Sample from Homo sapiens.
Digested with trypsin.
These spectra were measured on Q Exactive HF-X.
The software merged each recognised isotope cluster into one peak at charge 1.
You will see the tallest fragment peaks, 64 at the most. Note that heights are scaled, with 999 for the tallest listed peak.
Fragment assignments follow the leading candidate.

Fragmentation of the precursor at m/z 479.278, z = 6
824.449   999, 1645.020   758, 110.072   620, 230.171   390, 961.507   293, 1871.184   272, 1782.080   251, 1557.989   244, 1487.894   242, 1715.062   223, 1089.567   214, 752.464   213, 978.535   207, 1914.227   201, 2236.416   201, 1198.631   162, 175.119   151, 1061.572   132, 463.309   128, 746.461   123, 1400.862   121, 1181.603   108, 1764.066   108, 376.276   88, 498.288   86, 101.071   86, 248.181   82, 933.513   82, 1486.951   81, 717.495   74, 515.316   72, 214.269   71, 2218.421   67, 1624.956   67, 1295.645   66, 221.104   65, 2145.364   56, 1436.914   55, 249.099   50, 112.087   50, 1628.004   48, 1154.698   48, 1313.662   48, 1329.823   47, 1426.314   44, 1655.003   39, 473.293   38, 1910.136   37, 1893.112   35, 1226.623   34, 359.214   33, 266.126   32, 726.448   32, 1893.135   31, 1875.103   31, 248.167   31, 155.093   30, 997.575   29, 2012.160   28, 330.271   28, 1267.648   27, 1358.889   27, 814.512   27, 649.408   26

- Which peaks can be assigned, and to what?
  376.28  y1 +K(+229.16)
463.31  y2 +S
649.41  y4 +SV
746.46  y5 +P
1358.89  y8 +VK(+229.16)R
1486.95  y9 +Q
1557.99  y10 +A
1645.02  y11 +S
1782.08  y12 +H
1910.14  y13 +Q
359.21  b1 +(+229.16)-E
515.32  b2 +R
824.45  b5 +PPD
961.51  b6 +H
1089.57  b7 +Q
1226.62  b8 +H
1313.66  b9 +S
1628.00  y11-NH3
1764.07  y12-H2O
1893.11  y13-NH3
498.29  b2-NH3
1295.65  b9-H2O
933.51  a6
1061.57  a7
1198.63  a8
266.13  int(HQ)
101.07  Q immonium
110.07  H immonium
112.09  R-NH3 immonium
230.17  cleaved tag

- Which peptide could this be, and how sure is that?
  (+229.16)-ERPPDHQHSAQVK(+229.16)RPSVSK(+229.16) (99%)